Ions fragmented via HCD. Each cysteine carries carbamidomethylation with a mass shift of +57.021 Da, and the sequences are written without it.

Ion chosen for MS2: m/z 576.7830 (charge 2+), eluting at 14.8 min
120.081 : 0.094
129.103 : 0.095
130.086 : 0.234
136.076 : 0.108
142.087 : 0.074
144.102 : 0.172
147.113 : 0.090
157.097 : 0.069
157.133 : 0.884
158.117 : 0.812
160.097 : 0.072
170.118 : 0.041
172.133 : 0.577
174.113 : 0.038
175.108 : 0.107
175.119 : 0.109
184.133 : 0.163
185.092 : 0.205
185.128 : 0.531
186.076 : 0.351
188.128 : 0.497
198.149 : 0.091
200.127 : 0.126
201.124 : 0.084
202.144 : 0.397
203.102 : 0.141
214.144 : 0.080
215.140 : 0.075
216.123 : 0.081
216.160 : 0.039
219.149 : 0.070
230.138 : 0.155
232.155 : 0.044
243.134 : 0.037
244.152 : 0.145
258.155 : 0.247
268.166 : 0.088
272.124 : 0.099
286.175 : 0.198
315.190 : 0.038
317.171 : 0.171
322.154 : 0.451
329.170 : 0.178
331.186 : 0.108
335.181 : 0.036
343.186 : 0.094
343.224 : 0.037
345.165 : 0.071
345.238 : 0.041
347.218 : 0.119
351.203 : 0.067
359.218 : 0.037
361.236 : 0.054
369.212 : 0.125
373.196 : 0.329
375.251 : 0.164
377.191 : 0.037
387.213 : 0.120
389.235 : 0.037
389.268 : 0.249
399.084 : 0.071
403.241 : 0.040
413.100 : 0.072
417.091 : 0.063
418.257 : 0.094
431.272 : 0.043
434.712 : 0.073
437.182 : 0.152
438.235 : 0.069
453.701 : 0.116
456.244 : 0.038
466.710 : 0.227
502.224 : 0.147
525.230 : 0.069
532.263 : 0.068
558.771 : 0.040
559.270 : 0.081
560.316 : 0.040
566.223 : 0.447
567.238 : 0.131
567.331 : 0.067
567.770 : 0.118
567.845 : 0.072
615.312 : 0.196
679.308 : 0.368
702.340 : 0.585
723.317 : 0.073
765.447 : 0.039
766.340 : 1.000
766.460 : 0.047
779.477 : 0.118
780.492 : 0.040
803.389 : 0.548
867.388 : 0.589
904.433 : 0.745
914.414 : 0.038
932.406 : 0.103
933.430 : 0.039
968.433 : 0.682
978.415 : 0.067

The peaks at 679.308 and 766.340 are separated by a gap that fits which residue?
A residue mass of 87.032, that of serine (S), matches the observed gap of 87.032.

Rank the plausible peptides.
ALTTSLEDM[Oxidation]R
Est. probability: 99%

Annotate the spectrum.
| m/z | ion |
|---|---|
| 157.133 | a2+ |
| 175.119 | y1+ |
| 185.128 | b2+ |
| 258.155 | y2-CH4SO+ |
| 268.166 | b3-H2O+ |
| 286.175 | b3+ |
| 322.154 | y2+ |
| 369.212 | b4-H2O+ |
| 437.182 | y3+ |
| 456.244 | b5-H2O+ |
| 502.224 | y4-CH4SO+ |
| 532.263 | y9-H2O++ |
| 566.223 | y4+ |
| 615.312 | y5-CH4SO+ |
| 679.308 | y5+ |
| 702.340 | y6-CH4SO+ |
| 766.340 | y6+ |
| 803.389 | y7-CH4SO+ |
| 867.388 | y7+ |
| 904.433 | y8-CH4SO+ |
| 968.433 | y8+ |

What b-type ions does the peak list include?
b2 and b3.

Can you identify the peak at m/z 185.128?
m/z 185.128 is identified as b2+, representing the first 2 residues (AL), charge 1+.

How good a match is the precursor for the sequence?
+1.9 ppm, based on a calculated m/z of 576.7819.

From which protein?
C-1-tetrahydrofolate synthase, cytoplasmic (MTHFD1, P11586), residues 574 to 583.